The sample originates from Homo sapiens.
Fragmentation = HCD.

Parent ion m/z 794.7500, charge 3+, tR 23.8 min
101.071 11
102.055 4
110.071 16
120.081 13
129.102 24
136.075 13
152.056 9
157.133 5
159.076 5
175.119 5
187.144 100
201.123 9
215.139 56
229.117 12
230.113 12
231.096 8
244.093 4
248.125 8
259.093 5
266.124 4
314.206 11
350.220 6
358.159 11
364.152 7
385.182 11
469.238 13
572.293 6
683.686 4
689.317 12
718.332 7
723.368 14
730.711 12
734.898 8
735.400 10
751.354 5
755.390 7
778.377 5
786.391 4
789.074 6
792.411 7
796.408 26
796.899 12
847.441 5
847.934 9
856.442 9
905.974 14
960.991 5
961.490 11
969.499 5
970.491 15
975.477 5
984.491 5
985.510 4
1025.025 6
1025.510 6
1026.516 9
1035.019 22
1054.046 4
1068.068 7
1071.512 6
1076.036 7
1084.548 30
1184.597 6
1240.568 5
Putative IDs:
- TIVEEVQDGKVISSREQVHQT (prob. 0.99)
Modified residues: none | Elemental formula: C100H168N30O37 | Explained intensity: 68% | Bond coverage: 12 of 20 | Organism: Homo sapiens | Observed mass: 2381.228 Da | Order not shown by the fragments: T1-I2, G9-V11, S14-V18, Q20-T21
Peak assignments:
m/z 248.125: y2
m/z 385.182: y3
m/z 984.491: y8
m/z 1071.512: y9
m/z 1184.597: y10
m/z 734.898: y13++
m/z 792.411: y14++
m/z 856.442: y15++
m/z 905.974: y16++
m/z 970.491: y17++
m/z 1035.019: y18++
m/z 1084.548: y19++
m/z 723.368: y19+++
m/z 215.139: b2
m/z 314.206: b3
m/z 572.293: b5
m/z 1068.068: b19++
m/z 102.055: y1-H2O
m/z 230.113: y2-H2O
m/z 231.096: y2-NH3
m/z 847.441: y15-H2O++
m/z 847.934: y15-NH3++
m/z 961.490: y17-H2O++
m/z 1026.516: y18-NH3++
m/z 1076.036: y19-NH3++
m/z 187.144: a2
m/z 789.074: parent-NH3+++
m/z 201.123: IS internal
m/z 229.117: VE internal
m/z 244.093: QD internal
m/z 259.093: EE internal
m/z 266.124: HQ internal
m/z 358.159: VEE internal
m/z 101.071: immonium Q
m/z 110.071: immonium H
m/z 735.400: y13++ 13C